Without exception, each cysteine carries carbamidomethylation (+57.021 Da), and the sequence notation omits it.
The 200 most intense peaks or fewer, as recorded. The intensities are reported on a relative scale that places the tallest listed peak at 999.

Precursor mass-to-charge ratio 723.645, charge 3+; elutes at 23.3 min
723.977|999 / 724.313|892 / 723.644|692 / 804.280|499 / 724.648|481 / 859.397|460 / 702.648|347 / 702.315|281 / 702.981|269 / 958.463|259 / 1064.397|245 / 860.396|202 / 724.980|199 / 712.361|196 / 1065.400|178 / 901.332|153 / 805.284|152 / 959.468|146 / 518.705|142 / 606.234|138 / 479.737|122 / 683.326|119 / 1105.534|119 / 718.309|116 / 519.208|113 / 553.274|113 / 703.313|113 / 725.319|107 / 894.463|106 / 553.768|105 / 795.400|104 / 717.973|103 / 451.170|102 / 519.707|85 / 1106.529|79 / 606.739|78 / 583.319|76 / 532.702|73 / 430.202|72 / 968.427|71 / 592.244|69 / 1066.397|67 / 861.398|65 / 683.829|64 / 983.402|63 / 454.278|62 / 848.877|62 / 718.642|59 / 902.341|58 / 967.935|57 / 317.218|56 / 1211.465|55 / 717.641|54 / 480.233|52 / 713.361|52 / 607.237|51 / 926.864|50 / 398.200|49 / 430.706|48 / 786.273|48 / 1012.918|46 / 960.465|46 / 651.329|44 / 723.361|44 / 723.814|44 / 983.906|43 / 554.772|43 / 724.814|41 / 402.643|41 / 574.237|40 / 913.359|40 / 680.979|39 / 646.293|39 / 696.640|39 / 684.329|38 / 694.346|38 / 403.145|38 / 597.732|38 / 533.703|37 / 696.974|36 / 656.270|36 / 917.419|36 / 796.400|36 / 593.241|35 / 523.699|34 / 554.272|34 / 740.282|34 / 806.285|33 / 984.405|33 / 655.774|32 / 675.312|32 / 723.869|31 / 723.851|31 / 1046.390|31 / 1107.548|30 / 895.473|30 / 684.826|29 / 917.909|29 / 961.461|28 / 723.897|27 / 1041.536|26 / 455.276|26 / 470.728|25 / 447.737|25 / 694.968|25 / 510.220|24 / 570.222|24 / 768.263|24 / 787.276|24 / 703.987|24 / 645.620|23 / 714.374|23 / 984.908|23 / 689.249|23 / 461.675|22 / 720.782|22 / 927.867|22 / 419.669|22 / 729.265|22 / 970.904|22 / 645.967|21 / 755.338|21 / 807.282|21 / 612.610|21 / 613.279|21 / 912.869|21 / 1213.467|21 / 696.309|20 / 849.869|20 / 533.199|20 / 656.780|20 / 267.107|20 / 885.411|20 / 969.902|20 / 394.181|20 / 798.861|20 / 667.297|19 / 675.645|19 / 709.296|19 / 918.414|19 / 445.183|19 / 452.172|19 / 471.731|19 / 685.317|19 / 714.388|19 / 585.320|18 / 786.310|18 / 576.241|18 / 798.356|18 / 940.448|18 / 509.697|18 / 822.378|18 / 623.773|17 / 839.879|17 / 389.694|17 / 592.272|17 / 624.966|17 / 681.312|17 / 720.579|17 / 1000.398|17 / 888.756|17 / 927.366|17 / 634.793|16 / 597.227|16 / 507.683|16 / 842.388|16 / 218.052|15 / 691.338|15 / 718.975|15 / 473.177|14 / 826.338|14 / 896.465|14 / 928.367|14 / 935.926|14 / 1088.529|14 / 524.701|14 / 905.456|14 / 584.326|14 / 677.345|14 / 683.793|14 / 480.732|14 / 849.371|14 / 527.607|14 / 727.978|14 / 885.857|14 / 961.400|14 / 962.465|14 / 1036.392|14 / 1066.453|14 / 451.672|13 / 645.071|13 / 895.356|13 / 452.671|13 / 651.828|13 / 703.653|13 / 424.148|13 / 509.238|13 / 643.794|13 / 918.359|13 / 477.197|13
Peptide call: SM(ox)THTDDPYFVM(ox)EEHLGK (prob. 99%)
Chemical formula: C93H137N23O33S2 | Calculated mass: 2167.9191 Da | Intensity explained: 59% | Bonds covered: 14 of 17 | Precursor neutral mass: 2167.913 Da | Residues whose order the peaks leave open: S1-M2, T3-H4, G17-K18
Assignments: internal EH at 267.107; y3 at 317.218; internal FVM(ox) at 394.181; y7-CH4SO²⁺ at 398.200; b7²⁺ at 402.643; b7²⁺ M+1 at 403.145; y7²⁺ at 430.202; y7²⁺ M+1 at 430.706; a4 at 445.183; y8-CH4SO²⁺ at 447.737; b8²⁺ at 451.170; b8²⁺ M+1 at 451.672; y4 at 454.278; y8-H2O²⁺ at 470.728; b4 at 473.177; y8²⁺ at 479.737; internal EEHL at 509.238; b9-H2O²⁺ at 523.699; b9²⁺ at 532.702; b9²⁺ M+1 at 533.199; y9²⁺ at 553.274; y5 at 583.319; y5 M+1 at 584.326; b10-H2O²⁺ at 597.227; b10²⁺ at 606.234; b10²⁺ M+1 at 606.739; b10²⁺ M+2 at 607.237; y16³⁺ at 645.620; y11-CH4SO²⁺ at 651.329; y11-CH4SO²⁺ M+1 at 651.828; b11²⁺ at 655.774; b11²⁺ M+1 at 656.270; y11²⁺ at 683.326; y11²⁺ M+1 at 683.829; y11²⁺ M+2 at 684.329; y11²⁺ M+3 at 684.826; b6 at 689.249; y6-H2O at 694.346; prec-CH4SO³⁺ at 702.315; prec-CH4SO³⁺ M+1 at 702.648; prec-CH4SO³⁺ M+2 at 702.981; prec-CH4SO³⁺ M+3 at 703.313; y6 at 712.361; y6 M+1 at 713.361; prec-H2O³⁺ at 717.641; prec-NH3³⁺ at 717.973; prec-NH3³⁺ M+1 at 718.309; prec-NH3³⁺ M+2 at 718.642; prec-NH3³⁺ M+3 at 718.975; prec³⁺ at 723.644; b7-CH4SO at 740.282; b7-H2O at 786.273; b7-H2O M+1 at 787.276; y7-CH4SO at 795.400; y7-CH4SO M+1 at 796.400; y13²⁺ at 798.356; y13²⁺ M+1 at 798.861; b7 at 804.280; b7 M+1 at 805.284; b7 M+2 at 806.285; b7 M+3 at 807.282; y14-H2O²⁺ at 839.879; y14²⁺ at 848.877; y7 at 859.397; y7 M+1 at 860.396; y7 M+2 at 861.398; y8-CH4SO at 894.463; y8-CH4SO M+1 at 895.473; b8 at 901.332; b8 M+1 at 902.341; b15²⁺ at 926.864; b15²⁺ M+1 at 927.366; b15²⁺ M+2 at 927.867; b15²⁺ M+3 at 928.367; y16-CH4SO²⁺ at 935.926; y8-H2O at 940.448; y8 at 958.463; y8 M+1 at 959.468; y8 M+2 at 960.465; y8 M+3 at 961.461; y16²⁺ at 967.935; b16²⁺ at 983.402; b16²⁺ M+1 at 983.906; b16²⁺ M+2 at 984.405; b16²⁺ M+3 at 984.908; b9-CH4SO at 1000.398; y9-CH4SO at 1041.536; b9-H2O at 1046.390; b9 at 1064.397; b9 M+1 at 1065.400; b9 M+2 at 1066.397; y9 at 1105.534; y9 M+1 at 1106.529; b10 at 1211.465

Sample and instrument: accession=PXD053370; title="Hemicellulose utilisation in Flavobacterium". The sample derives from Flavobacterium sp. F52. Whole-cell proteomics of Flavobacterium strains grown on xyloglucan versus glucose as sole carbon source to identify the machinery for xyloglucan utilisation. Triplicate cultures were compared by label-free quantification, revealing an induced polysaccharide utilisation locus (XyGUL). Conditions of this sample: strain: DSM2064 (UW101); material: whole cells; medium: minimal A medium with glucose. Protease: trypsin. Acquisition was done on Orbitrap Fusion.